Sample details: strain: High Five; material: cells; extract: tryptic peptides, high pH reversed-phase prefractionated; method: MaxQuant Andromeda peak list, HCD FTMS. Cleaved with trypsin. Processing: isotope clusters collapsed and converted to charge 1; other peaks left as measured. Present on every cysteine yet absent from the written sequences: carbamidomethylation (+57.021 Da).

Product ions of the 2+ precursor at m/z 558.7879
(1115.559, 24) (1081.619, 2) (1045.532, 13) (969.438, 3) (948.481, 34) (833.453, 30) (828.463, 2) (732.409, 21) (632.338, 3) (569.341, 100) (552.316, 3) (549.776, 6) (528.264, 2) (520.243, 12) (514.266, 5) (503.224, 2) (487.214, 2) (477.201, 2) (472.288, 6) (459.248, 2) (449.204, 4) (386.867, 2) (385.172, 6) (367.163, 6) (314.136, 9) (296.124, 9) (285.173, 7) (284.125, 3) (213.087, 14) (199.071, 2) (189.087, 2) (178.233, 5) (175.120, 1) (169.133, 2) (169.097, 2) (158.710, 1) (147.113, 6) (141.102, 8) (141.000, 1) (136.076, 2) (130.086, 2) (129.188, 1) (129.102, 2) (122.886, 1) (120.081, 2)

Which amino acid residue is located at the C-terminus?
Arginine, i.e. R.

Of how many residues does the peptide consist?
The peptide has 10 residues.

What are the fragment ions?
175.12 -> y1, 472.29 -> y4, 569.34 -> y5, 285.17 -> y5²⁺, 732.41 -> y6, 833.45 -> y7, 948.48 -> y8, 1045.53 -> y9, 169.10 -> b2, 284.13 -> b3, 385.17 -> b4, 552.32 -> y5-NH3, 514.27 -> y9-H2O²⁺, 367.16 -> b4-H2O, 141.10 -> a2, 213.09 -> int PD, 296.12 -> int PDT-H2O, 314.14 -> int PDT, 477.20 -> int PDTY, 136.08 -> imm. Y

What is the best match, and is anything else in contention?
APDTYPPVTR
Chance of being right: 0.99

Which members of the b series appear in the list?
b2, b3 and b4.

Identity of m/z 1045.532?
The peak at m/z 1045.532 comes from y9, that is, the last 9 residues (PDTYPPVTR), charge 1+.